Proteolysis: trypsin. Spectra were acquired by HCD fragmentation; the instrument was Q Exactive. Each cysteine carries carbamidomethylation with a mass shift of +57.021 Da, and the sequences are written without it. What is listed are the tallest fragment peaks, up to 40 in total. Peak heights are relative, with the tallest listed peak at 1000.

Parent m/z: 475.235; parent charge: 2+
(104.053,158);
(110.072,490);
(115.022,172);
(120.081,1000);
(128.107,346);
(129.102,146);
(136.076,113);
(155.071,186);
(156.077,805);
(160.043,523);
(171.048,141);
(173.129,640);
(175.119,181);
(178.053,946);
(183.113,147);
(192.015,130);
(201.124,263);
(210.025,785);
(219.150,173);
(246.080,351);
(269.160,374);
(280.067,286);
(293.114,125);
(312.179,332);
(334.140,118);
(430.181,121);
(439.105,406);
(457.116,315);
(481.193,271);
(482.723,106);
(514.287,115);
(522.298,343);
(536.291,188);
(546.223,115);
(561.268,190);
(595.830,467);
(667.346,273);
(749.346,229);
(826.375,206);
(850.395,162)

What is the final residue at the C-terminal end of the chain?
Histidine, symbol H.

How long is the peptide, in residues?
A total of 8 residues.

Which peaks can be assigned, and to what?
156.08 = y1 +H; 269.16 = y2 +I; 561.27 = y4 +YE; 749.35 = y6 +ST; 850.40 = y7 +T; 201.12 = b2 +VT; 183.11 = b2-H2O; 173.13 = a2; 481.19 = int STYE; 110.07 = Imm-H; 136.08 = Imm-Y

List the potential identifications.
  VTSTYEIH 99%

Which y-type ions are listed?
y1, y2, y4, y6 and y7.